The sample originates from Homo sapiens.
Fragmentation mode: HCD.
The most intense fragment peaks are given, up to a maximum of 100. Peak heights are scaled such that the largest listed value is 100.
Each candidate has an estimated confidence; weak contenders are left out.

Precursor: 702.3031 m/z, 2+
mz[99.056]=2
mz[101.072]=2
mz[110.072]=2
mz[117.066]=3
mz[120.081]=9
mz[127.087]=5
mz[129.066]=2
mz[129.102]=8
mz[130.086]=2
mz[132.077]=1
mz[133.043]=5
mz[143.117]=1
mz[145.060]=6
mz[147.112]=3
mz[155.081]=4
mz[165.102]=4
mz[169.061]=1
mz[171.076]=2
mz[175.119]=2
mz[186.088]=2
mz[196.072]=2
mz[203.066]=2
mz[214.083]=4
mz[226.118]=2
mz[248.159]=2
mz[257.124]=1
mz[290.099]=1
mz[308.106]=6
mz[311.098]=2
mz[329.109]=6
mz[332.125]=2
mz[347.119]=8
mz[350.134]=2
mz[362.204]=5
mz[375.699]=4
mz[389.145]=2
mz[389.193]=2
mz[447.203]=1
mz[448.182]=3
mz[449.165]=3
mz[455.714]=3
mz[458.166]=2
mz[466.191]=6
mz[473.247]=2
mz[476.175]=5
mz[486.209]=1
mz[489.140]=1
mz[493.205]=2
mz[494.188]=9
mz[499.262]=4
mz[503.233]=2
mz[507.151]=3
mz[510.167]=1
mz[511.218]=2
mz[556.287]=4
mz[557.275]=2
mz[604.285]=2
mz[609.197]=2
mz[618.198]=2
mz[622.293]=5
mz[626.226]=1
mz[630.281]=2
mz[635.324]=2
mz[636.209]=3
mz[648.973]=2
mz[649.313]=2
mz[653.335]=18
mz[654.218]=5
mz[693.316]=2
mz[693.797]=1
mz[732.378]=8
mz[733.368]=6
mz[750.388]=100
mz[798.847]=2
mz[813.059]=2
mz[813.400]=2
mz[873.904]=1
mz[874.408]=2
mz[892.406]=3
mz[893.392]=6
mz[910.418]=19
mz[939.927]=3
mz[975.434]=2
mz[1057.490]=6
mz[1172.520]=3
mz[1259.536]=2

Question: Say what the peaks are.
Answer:
* 147.112 = y1 +K
* 248.159 = y2 +T
* 362.204 = y3 +N
* 499.262 = y4 +H
* 556.287 = y5 +G
* 653.335 = y6 +P
* 750.388 = y7 +P
* 375.699 = y7^2+
* 910.418 = y8 +C[Carbamidomethyl]
* 455.714 = y8^2+
* 1057.490 = y9 +F
* 1172.520 = y10 +D
* 1259.536 = y11 +S
* 630.281 = y11^2+
* 145.060 = b2 +GS
* 347.119 = b4 +SD
* 494.188 = b5 +F
* 654.218 = b6 +C[Carbamidomethyl]
* 129.102 = y1-18
* 130.086 = y1-17
* 635.324 = y6-18
* 732.378 = y7-18
* 733.368 = y7-17
* 892.406 = y8-18
* 893.392 = y8-17
* 447.203 = y8-17^2+
* 214.083 = b3-18
* 329.109 = b4-18
* 476.175 = b5-18
* 636.209 = b6-18
* 117.066 = a2
* 466.191 = a5
* 626.226 = a6
* 693.797 = p-17^2+
* 127.087 = internal PG-28
* 155.081 = internal PG
* 203.066 = internal SD
* 290.099 = internal SSD
* 308.106 = internal FC[Carbamidomethyl]
* 332.125 = internal SDF-18
* 350.134 = internal SDF
* 389.193 = internal PPGH
* 503.233 = internal PPGHN
* 510.167 = internal SDFC[Carbamidomethyl]
* 604.285 = internal PPGHNT
* 110.072 = imm H
* 120.081 = imm F
* 133.043 = imm C(cam)

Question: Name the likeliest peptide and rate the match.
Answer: GSSDFC[Carbamidomethyl]PPGHNTK
Probability: 0.99

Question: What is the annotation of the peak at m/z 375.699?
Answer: The ion at m/z 375.699 is y7^2+, corresponding to the last 7 residues (PPGHNTK), charge 2+.

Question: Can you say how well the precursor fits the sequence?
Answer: The theoretical m/z is 702.3041, which gives an error of -1.4 ppm.

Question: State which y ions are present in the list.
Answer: y1, y2, y3, y4, y5, y6, y7, y8, y9, y10 and y11.